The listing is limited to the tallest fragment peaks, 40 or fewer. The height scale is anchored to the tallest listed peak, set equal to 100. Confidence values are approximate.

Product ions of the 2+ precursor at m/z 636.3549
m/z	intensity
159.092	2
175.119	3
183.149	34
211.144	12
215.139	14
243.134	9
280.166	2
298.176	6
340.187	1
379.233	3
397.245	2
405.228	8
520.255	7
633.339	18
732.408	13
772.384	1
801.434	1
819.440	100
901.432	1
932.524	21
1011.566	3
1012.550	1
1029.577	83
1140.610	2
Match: LEPISVLDMVR
Match probability: 99%
Alternative assignments: none found
Mods: none | Elemental formula: C56H98N14O17S | Calculated mass: 1270.6955 Da | Error: -0.2 ppm | Intensity explained: 98% | Backbone bonds with an ion: 8 of 10 | Protein: Erlin-2-like (LOC113507642, A0A7E5X1R5) | Protein positions: 95-105 | Species: Trichoplusia ni | Precursor neutral mass: 1270.695 Da
Marked peaks:
y1: 175.119
internal PI-CO: 183.149
internal PI: 211.144
a2: 215.139
b2: 243.134
internal PIS-H2O: 280.166
internal PIS: 298.176
b3: 340.187
internal PISV: 397.245
y3: 405.228
y4: 520.255
y5: 633.339
y6: 732.408
y7-H2O: 801.434
y7: 819.440
y8: 932.524
y9-H2O: 1011.566
y9-NH3: 1012.550
y9: 1029.577
y10-H2O: 1140.610

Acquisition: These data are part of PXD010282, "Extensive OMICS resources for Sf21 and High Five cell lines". The study covers Spodoptera frugiperda and Trichoplusia ni. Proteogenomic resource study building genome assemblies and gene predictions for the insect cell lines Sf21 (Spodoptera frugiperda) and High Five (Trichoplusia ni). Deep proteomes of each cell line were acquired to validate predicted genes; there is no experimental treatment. Experimental condition: strain: High Five; material: cells; extract: tryptic peptides, high pH reversed-phase prefractionated; method: MaxQuant Andromeda peak list, HCD FTMS. Peptides were generated by digestion with trypsin. The peak lists were processed by MaxQuant, which moves fragments of known charge to their 1+ m/z.